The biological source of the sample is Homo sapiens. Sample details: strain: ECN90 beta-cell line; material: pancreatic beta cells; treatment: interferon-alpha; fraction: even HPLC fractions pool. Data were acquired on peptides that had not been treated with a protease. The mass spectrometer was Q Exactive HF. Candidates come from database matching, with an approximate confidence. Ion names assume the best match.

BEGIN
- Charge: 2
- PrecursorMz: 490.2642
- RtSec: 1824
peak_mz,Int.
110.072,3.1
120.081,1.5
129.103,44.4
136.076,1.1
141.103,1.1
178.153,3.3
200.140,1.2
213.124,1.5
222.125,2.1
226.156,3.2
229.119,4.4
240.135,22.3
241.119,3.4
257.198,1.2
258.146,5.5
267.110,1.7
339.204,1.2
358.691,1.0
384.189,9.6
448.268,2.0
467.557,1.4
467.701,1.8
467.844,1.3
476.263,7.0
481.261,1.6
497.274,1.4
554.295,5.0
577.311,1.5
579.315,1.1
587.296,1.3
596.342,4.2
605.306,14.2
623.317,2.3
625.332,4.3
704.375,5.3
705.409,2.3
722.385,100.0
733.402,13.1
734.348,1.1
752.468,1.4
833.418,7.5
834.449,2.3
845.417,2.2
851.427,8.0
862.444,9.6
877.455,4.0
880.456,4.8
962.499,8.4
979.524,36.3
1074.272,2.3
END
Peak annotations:
* 384.189 = y3
* 497.274 = y4
* 554.295 = y5
* 625.332 = y6
* 722.385 = y7
* 851.427 = y8
* 258.146 = b2
* 596.342 = b6
* 733.402 = b7
* 862.444 = b8
* 229.119 = y2-H2O
* 704.375 = y7-H2O
* 833.418 = y8-H2O
* 240.135 = b2-H2O
* 241.119 = b2-NH3
* 579.315 = b6-NH3
* 358.691 = b7-NH3(2+)
* 845.417 = b8-NH3
* 705.409 = a7
* 834.449 = a8
* 481.261 = prec-H2O(2+)
* 979.524 = prec
* 267.110 = HE internal
* 339.204 = PAGL internal
* 476.263 = PAGLH internal
* 605.306 = PAGLHE internal
* 110.072 = immonium H
Candidate peptides:
  KEPAGLHEV (99%)
Modified residues: none; Elemental formula: C43H70N12O14; Precursor mass error: +0.4 ppm; Explained intensity: 75%; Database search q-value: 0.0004; Protein match: Tyrosine-protein kinase STYK1 (STYK1, Q6J9G0); Protein positions: 150-158; Taxon: Homo sapiens